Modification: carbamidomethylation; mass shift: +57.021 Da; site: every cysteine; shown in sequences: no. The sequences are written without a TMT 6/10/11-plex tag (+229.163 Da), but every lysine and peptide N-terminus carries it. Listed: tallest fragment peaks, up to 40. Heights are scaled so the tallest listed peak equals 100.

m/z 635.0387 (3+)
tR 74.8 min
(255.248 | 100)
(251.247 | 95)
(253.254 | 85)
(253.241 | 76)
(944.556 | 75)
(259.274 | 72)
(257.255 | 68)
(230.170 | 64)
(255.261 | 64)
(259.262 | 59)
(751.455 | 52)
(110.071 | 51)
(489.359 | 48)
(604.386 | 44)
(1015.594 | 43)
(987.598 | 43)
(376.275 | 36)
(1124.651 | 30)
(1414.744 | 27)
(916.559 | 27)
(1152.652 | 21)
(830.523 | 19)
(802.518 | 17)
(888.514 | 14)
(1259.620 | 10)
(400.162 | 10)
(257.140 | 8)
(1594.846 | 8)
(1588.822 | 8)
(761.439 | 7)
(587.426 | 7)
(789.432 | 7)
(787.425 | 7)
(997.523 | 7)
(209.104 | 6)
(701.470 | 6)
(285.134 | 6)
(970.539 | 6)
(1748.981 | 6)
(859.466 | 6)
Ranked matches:
1. KNENAHFDIK, probability 99%
Mass error: +0.6 ppm; Cleavages seen: 8 of 9; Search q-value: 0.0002; Stretches of unproven order: E3-N4
Explained peaks:
* 944.556 = b4
* 230.170 = whole tag
* 751.455 = y4
* 110.071 = imm. H
* 489.359 = y2
* 604.386 = y3
* 1015.594 = b5
* 987.598 = a5
* 376.275 = y1
* 1124.651 = a6
* 1414.744 = b8
* 916.559 = a4
* 1152.652 = b6
* 802.518 = a3
* 888.514 = y5
* 400.162 = int. HFD
* 587.426 = b1
* 701.470 = b2

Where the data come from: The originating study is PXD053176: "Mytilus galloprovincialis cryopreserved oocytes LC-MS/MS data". In terms of species, the sample is from Mytilus galloprovincialis. Conditions of this sample: material: oocytes; multiplexed conditions: seawater control, DMSO 1.5 M, ethylene glycol 1.5 M, each cryoprotectant with flash freezing or monitored slow freezing; fraction: 5. Digest: trypsin. MS instrument: LTQ Orbitrap Elite.